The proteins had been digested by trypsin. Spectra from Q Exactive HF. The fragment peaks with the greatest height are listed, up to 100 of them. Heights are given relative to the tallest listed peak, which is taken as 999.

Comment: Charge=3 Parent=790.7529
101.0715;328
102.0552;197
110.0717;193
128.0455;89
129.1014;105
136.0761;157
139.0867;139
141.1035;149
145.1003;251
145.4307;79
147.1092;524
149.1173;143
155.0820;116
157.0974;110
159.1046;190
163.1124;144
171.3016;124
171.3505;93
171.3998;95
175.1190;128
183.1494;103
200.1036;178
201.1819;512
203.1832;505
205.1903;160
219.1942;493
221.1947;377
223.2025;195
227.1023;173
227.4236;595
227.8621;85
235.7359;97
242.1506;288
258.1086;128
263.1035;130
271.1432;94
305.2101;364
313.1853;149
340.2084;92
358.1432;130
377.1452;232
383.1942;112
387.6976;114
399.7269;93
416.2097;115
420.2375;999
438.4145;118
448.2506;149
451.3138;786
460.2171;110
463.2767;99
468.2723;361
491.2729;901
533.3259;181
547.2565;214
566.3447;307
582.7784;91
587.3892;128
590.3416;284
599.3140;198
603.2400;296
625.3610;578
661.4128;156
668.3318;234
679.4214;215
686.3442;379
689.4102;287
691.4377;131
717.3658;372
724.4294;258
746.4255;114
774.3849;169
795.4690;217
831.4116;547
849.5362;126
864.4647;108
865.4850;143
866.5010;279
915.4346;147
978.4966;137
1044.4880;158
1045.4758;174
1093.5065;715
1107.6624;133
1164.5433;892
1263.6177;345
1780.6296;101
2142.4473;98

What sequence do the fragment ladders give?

The neutral mass calculated from the precursor m/z 790.7529 and charge 3+ is 2369.237 Da.

y series, read from the C-terminus, starting from water plus a proton (19.018):
y1 451.3138: +432.2960 = K(+304.21)
y ion 625.3610: +174.0472 = tentatively S + S
y ion 724.4294: +99.0684 = V
y ion 795.4690: +71.0396 = A
y ion 866.5010: +71.0320 = A
y ion 1107.6624: +241.1614 = maybe L/I + Q; order not shown
MH+ exceeds the last y ion by 1262.58, corresponding to an open gap

b ladder as read from the N-terminus, with a proton (1.007) as the base:
b1 420.2375: +419.2302 = D with the terminal +304.21
b2 491.2729: +71.0354 = A
b4 717.3658: +226.0929 = maybe E + P; order not shown
b5 774.3849: +57.0191 = G
b6 831.4116: +57.0267 = G
b7 978.4966: +147.0850 = F
b8 1093.5065: +115.0099 = D
b9 1164.5433: +71.0368 = A
b10 1263.6177: +99.0744 = V

Sequence with mass gaps: (itraq8)-DA[gap 226.0929]GGFDAV[gap 241.1614]AAV[gap 174.0472]K(itraq8).

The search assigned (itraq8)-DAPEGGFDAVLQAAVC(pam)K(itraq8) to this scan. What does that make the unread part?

PE accounts for the 226.0929 gap (calc. 226.095).
LQ accounts for the 241.1614 gap (calc. 241.143).
C(pam) accounts for the 174.0472 gap (calc. 174.046).
The peptide's calculated mass is 2369.251 Da.

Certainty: very likely
Peak assignments: Imm-Q at 101.0715, Imm-E at 102.0552, internal AAV at 242.1506, tag ion at 305.2101, y_2++ at 313.1853, internal GGFD at 377.1452, b_1+ at 420.2375, y_1+ at 451.3138, a_2+ at 463.2767, b_2+ at 491.2729, internal PEGGFD at 603.2400, y_2+ at 625.3610, b_4+ at 717.3658, y_3+ at 724.4294, b_5+ at 774.3849, y_4+ at 795.4690, b_6+ at 831.4116, y_5+ at 866.5010, b_7+ at 978.4966, b_8+ at 1093.5065, y_7+ at 1107.6624, b_9+ at 1164.5433, b_10+ at 1263.6177